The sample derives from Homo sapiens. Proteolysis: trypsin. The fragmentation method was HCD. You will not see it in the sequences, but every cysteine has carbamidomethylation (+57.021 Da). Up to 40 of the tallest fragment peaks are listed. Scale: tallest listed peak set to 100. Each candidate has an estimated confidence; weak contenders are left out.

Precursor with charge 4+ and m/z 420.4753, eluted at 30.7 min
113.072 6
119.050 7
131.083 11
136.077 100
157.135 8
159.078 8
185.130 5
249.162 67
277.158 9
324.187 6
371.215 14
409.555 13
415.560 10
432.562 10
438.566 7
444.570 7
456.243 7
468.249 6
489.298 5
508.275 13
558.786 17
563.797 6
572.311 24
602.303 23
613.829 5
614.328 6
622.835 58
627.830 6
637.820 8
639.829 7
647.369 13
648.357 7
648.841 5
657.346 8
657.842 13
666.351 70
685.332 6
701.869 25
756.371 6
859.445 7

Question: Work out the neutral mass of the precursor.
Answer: 1677.872 Da. Working: subtract the proton mass 1.00728 from the m/z, then multiply by 4.

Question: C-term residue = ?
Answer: Lysine (K)

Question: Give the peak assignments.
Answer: y3 489.298, y5 647.369, y5 2+ 324.187, y7 859.445, y9 2+ 572.311, y10 2+ 622.835, y10 3+ 415.560, y11 2+ 666.351, y11 3+ 444.570, y12 2+ 701.869, y12 3+ 468.249, b2 277.158, y9-NH3 2+ 563.797, y10-H2O 2+ 613.829, y10-NH3 2+ 614.328, y11-H2O 2+ 657.346, y11-NH3 2+ 657.842, a2 249.162, int. AS-CO 131.083, int. IA-CO 157.135, int. AS 159.078, int. IA 185.130, imm(Y) 136.077

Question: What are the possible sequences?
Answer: YIASTQRPDGTWRK (near certain, 99%)

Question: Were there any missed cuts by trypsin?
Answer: Yes; the enzyme missed 1, after R13.

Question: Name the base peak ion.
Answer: At m/z 136.077: imm(Y), corresponding to the immonium ion of tyrosine.

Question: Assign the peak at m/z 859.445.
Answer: The ion y7 accounts for m/z 859.445: the last 7 residues (PDGTWRK), charge 1+.

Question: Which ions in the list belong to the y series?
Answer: y3, y5, y7, y9, y10, y11 and y12.